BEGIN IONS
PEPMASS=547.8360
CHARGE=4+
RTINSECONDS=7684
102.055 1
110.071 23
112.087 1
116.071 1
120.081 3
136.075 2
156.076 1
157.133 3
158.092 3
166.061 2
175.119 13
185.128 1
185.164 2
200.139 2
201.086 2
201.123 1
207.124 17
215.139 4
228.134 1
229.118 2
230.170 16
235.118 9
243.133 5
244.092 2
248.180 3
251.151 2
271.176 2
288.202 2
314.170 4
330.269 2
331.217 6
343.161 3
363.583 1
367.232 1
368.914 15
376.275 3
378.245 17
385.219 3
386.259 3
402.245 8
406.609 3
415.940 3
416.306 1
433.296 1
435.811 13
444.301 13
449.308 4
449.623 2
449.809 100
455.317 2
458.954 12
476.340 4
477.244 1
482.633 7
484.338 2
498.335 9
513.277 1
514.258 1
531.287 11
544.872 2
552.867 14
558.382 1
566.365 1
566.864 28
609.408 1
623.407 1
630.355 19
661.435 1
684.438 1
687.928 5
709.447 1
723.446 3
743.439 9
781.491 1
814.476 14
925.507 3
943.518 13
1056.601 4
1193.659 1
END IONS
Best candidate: (tmt)-TLPK(tmt)PHLEAIVENLR
Confidence: 99%
Molecular formula: C94[13C]8H172N24[15N]2O26 | Calculated mass: 2187.3145 Da | Mass error: +0.2 ppm | Share of listed intensity explained: 82% | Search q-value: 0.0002 | Source protein: ATP-dependent 6-phosphofructokinase, liver type (Pfkl, P12382) | Taxon: Mus musculus
Fragment matches: y1 +R = 175.119, y2 +L = 288.202, y3 +N = 402.245, y4 +E = 531.287, y5 +V = 630.355, y6 +I = 743.439, y7 +A = 814.476, y8 +E = 943.518, y9 +L = 1056.601, y10 +H = 1193.659, b1 +(tmt)-T = 331.217, b2 +L = 444.301, b4++ +PK(tmt) = 449.809, b5++ +P = 498.335, b6++ +H = 566.864, b6+++ = 378.245, b7++ +L = 623.407, b7+++ = 415.940, b8++ +E = 687.928, b8+++ = 458.954, b9++ +A = 723.446, b9+++ = 482.633, y1-NH3 = 158.092, y2-NH3 = 271.176, y3-NH3 = 385.219, y4-H2O = 513.277, y4-NH3 = 514.258, y8-H2O = 925.507, a2 = 416.306, int. AI-CO = 157.133, int. AI = 185.128, int. NL-CO = 200.139, int. EA = 201.086, int. VE-CO = 201.123, int. PH-CO = 207.124, int. LE-CO = 215.139, int. NL = 228.134, int. VE = 229.118, int. PH = 235.118, int. LE = 243.133, int. EN = 244.092, int. HL = 251.151, int. LEA = 314.170, int. VEN = 343.161, int. PK(tmt) = 455.317, int. PHLE = 477.244, E immonium = 102.055, H immonium = 110.071, R-NH3 immonium = 112.087, intact tag = 230.170

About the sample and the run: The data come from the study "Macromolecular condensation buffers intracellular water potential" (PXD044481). The biological source of the sample is Mus musculus. Conditions of this sample: material: primary lung fibroblasts; tmt channels: control, hypoosmotic, hyperosmotic, low temperature, high temperature (duplicates) mixed in one run. The peptides result from digestion with trypsin. Mass spectrometer Q Exactive, fragmentation HCD.